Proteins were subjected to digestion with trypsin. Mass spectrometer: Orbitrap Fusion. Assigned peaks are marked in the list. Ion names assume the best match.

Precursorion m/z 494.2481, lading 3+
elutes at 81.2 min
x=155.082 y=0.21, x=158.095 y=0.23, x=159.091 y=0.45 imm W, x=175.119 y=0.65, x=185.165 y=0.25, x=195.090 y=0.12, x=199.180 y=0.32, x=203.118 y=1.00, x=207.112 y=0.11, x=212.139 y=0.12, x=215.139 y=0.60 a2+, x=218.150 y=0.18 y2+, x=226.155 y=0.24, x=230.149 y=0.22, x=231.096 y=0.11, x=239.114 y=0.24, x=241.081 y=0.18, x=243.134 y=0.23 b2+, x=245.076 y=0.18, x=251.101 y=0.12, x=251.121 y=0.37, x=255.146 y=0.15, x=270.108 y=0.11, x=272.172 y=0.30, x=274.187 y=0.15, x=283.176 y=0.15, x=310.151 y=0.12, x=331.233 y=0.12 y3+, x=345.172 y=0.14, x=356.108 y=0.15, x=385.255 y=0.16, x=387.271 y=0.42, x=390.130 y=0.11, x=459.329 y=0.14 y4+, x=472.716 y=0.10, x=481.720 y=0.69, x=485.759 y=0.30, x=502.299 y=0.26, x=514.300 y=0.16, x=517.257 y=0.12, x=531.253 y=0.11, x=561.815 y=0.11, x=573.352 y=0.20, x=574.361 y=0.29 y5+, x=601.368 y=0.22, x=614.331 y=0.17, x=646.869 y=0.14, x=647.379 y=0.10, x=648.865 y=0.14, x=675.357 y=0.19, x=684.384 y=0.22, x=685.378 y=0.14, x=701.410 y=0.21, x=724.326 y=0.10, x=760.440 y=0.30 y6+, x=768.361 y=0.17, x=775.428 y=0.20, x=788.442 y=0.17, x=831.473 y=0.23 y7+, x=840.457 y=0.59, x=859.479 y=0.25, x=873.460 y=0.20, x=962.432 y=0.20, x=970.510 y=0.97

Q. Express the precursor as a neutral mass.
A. 1479.722 Da [(m/z − 1.00728) × 3].

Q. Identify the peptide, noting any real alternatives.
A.
#1 LEEDYAWDKLAK, probability 99%
Likely co-fragmented peptide: FMTKPGDQWLVR (3+), giving 175.119: y1+, 274.187: y2+, 387.271: y3+, 573.352: y4+, 701.410: y5+, 873.460: y7+, 970.510: y8+